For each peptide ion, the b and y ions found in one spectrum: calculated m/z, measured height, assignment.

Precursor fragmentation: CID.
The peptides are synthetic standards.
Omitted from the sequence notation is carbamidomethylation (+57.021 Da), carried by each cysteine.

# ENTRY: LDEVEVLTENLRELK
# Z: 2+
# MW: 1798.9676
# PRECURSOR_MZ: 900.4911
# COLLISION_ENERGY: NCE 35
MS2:
260.197(4%) "y2";
358.161(12%) "b3";
389.239(15%) "y3";
451.259(2%) "y7++";
457.229(11%) "b4";
501.783(2%) "y8++";
545.341(13%) "y4";
558.325(4%) "y9++";
586.272(13%) "b5";
658.425(17%) "y5";
672.380(19%) "y11++";
685.340(23%) "b6";
706.375(12%) "b12++";
721.914(45%) "y12++";
772.468(41%) "y6";
786.436(100%) "y13++";
798.424(28%) "b7";
827.438(6%) "b14++";
843.949(12%) "y14++";
901.510(1%) "y7";
1002.558(75%) "y8";
1028.515(6%) "b9";
1115.642(69%) "y9";
1142.558(8%) "b10";
1214.710(36%) "y10";
1255.642(6%) "b11";
1343.753(26%) "y11";
1411.743(10%) "b12";
1442.821(1%) "y12";
1540.785(31%) "b13";
1571.864(1%) "y13";
1653.869(20%) "b14"

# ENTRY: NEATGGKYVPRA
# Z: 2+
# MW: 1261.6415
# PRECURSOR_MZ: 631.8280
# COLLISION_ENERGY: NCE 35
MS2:
244.093(20%) "b2";
246.156(1%) "y2";
315.130(18%) "b3";
343.209(47%) "y3";
367.221(1%) "y6++";
395.732(2%) "y7++";
411.193(1%) "b8++";
416.178(7%) "b4";
424.243(7%) "y8++";
442.277(32%) "y4";
473.199(2%) "b5";
474.767(28%) "y9++";
509.254(1%) "b10++";
510.285(100%) "y10++";
530.221(4%) "b6";
574.807(21%) "y11++";
587.304(19%) "b11++";
605.341(73%) "y5";
658.315(5%) "b7";
733.436(14%) "y6";
790.457(27%) "y7";
821.379(11%) "b8";
847.478(73%) "y8";
920.447(28%) "b9";
948.526(59%) "y9";
1017.500(1%) "b10";
1019.563(29%) "y10";
1148.606(1%) "y11";
1173.601(1%) "b11"

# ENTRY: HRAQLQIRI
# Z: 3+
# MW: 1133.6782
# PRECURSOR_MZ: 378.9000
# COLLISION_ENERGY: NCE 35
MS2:
132.102(5%) "y1";
147.587(18%) "b2++";
183.106(6%) "b3++";
201.147(3%) "y3++";
247.135(75%) "b4++";
265.176(5%) "y4++";
288.203(22%) "y2";
294.167(14%) "b2";
303.677(56%) "b5++";
365.204(14%) "b3";
367.706(93%) "b6++";
401.287(100%) "y3";
421.266(2%) "y7++";
424.248(16%) "b7++";
493.263(48%) "b4";
499.317(46%) "y8++";
502.299(11%) "b8++";
529.346(95%) "y4";
606.347(16%) "b5";
642.430(27%) "y5";
734.406(4%) "b6";
770.488(2%) "y6";
841.525(6%) "y7"

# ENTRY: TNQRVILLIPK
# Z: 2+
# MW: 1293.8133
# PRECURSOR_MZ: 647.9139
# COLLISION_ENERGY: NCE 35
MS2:
216.098(1%) "b2";
244.166(29%) "y2";
300.167(1%) "b5++";
344.156(1%) "b3";
348.755(1%) "y6++";
357.250(5%) "y3";
398.289(1%) "y7++";
413.251(3%) "b7++";
469.793(10%) "b8++";
470.334(10%) "y4";
476.339(1%) "y8++";
500.258(1%) "b4";
526.335(2%) "b9++";
540.369(1%) "y9++";
574.861(1%) "b10++";
583.418(5%) "y5";
599.326(1%) "b5";
696.502(1%) "y6";
712.410(3%) "b6";
795.570(1%) "y7";
825.494(8%) "b7";
938.578(22%) "b8";
951.671(1%) "y8";
1051.662(100%) "b9";
1079.730(1%) "y9";
1148.715(1%) "b10"

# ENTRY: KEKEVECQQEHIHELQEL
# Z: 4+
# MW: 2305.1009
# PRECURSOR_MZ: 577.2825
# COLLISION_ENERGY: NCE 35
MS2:
172.432(1%) "b4+++";
205.455(1%) "b5+++";
248.469(1%) "b6+++";
258.145(12%) "b2";
261.145(24%) "y2";
340.182(1%) "y8+++";
372.200(12%) "b6++";
383.196(1%) "y9+++";
384.698(1%) "y6++";
386.240(3%) "b3";
387.185(2%) "b9+++";
389.203(8%) "y3";
425.882(2%) "y10+++";
430.199(2%) "b10+++";
441.240(2%) "y7++";
452.216(5%) "b7++";
468.569(3%) "y11+++";
502.287(8%) "y4";
509.769(2%) "y8++";
515.282(4%) "b4";
516.245(5%) "b8++";
521.912(3%) "y12+++";
559.267(37%) "b13+++";
564.926(100%) "y13+++";
580.274(1%) "b9++";
602.281(63%) "b14+++";
614.351(3%) "b5";
631.330(39%) "y5";
638.320(2%) "y10++";
644.796(4%) "b10++";
702.349(3%) "y11++";
713.325(7%) "b11++";
743.393(10%) "b6";
768.389(4%) "y6";
769.867(17%) "b12++";
782.365(7%) "y12++";
838.396(27%) "b13++";
846.886(2%) "y13++";
881.473(4%) "y7";
896.420(5%) "y14++";
902.918(31%) "b14++";
903.424(31%) "b7";
959.460(91%) "b15++";
960.941(35%) "y15++";
1018.532(1%) "y8";
1023.489(12%) "b16++";
1031.483(1%) "b8";
1089.510(1%) "y17++";
1159.541(1%) "b9";
1275.633(1%) "y10";
1288.584(1%) "b10";
1403.691(1%) "y11";
1538.727(1%) "b12"

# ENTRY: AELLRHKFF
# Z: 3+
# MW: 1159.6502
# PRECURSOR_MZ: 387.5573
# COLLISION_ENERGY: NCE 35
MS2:
166.086(2%) "y1";
201.087(15%) "b2";
221.128(1%) "y3++";
289.658(1%) "y4++";
292.182(1%) "b5++";
313.155(3%) "y2";
314.171(2%) "b3";
360.711(1%) "b6++";
367.708(2%) "y5++";
424.250(9%) "y6++";
424.759(8%) "b7++";
427.255(1%) "b4";
441.250(1%) "y3";
480.793(100%) "y7++";
498.293(5%) "b8++";
545.314(21%) "y8++";
578.309(1%) "y4";
583.356(1%) "b5";
720.415(1%) "b6";
734.410(1%) "y5";
847.494(1%) "y6";
848.510(1%) "b7"

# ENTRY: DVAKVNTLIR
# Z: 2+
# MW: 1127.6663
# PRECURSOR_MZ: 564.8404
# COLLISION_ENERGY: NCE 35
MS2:
175.119(6%) "y1";
215.103(10%) "b2";
257.155(1%) "b5++";
286.140(7%) "b3";
288.203(6%) "y2";
314.177(1%) "b6++";
358.227(1%) "y6++";
364.701(2%) "b7++";
401.287(5%) "y3";
414.235(11%) "b4";
421.243(1%) "b8++";
422.274(37%) "y7++";
457.793(79%) "y8++";
502.335(11%) "y4";
507.327(45%) "y9++";
513.303(19%) "b5";
616.378(64%) "y5";
627.346(4%) "b6";
715.446(100%) "y6";
728.394(2%) "b7";
841.478(2%) "b8";
843.541(17%) "y7";
914.578(14%) "y8";
954.562(4%) "b9";
1013.647(1%) "y9"

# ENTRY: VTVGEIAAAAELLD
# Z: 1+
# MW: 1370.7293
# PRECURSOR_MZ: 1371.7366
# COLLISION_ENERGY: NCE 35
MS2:
489.255(1%) "y4";
599.340(1%) "b6";
631.330(1%) "y6";
670.377(2%) "b7";
702.367(2%) "y7";
741.414(6%) "b8";
773.404(3%) "y8";
812.451(21%) "b9";
883.488(17%) "b10";
886.488(1%) "y9";
1012.531(45%) "b11";
1015.531(1%) "y10";
1072.552(1%) "y11";
1125.615(89%) "b12";
1171.620(1%) "y12";
1238.699(100%) "b13";
1272.668(1%) "y13"

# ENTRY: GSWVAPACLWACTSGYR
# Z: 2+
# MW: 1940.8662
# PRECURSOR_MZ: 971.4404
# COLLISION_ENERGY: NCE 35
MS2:
331.140(28%) "b3";
338.182(6%) "y2";
395.204(16%) "y3";
430.208(49%) "b4";
482.236(22%) "y4";
500.719(3%) "y8++";
501.246(100%) "b5";
557.261(3%) "y9++";
583.283(29%) "y5";
598.298(10%) "b6";
669.336(14%) "b7";
721.321(55%) "y12++";
743.314(67%) "y6";
756.840(75%) "y13++";
806.374(31%) "y14++";
814.351(75%) "y7";
829.366(19%) "b8";
899.414(41%) "y15++";
942.450(42%) "b9";
1000.431(43%) "y8";
1113.515(26%) "y9";
1128.530(19%) "b10";
1199.567(22%) "b11";
1273.545(12%) "y10";
1344.582(16%) "y11";
1359.597(17%) "b12";
1441.635(68%) "y12";
1460.645(6%) "b13";
1512.672(24%) "y13";
1547.677(5%) "b14";
1604.698(3%) "b15";
1611.741(4%) "y14";
1797.820(6%) "y15"

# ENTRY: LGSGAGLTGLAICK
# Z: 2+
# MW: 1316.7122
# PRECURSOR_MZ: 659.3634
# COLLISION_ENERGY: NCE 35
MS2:
258.145(2%) "b3";
307.143(31%) "y2";
315.166(1%) "b4";
386.203(12%) "b5";
420.228(21%) "y3";
438.255(1%) "y8++";
443.225(4%) "b6";
491.265(41%) "y4";
502.284(1%) "y10++";
530.795(3%) "y11++";
556.309(10%) "b7";
574.311(19%) "y12++";
602.821(13%) "y13++";
604.349(11%) "y5";
661.370(1%) "y6";
714.378(4%) "b9";
762.418(100%) "y7";
827.462(10%) "b10";
875.502(25%) "y8";
898.499(11%) "b11";
932.523(89%) "y9";
1003.560(13%) "y10";
1011.583(16%) "b12";
1060.582(11%) "y11";
1147.614(4%) "y12";
1171.614(8%) "b13";
1204.635(3%) "y13"

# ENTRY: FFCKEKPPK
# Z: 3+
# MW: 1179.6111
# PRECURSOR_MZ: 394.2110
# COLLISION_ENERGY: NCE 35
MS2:
147.113(5%) "y1";
171.113(2%) "y3++";
235.160(1%) "y4++";
244.166(3%) "y2";
292.138(1%) "b4++";
295.144(15%) "b2";
299.682(1%) "y5++";
341.218(25%) "y3";
356.660(2%) "b5++";
363.729(4%) "y6++";
420.707(3%) "b6++";
443.744(100%) "y7++";
455.175(4%) "b3";
469.234(12%) "b7++";
469.313(12%) "y4";
517.279(55%) "y8++";
517.760(70%) "b8++";
583.270(1%) "b4";
598.356(4%) "y5";
712.312(2%) "b5";
726.451(2%) "y6";
840.407(3%) "b6";
937.460(1%) "b7"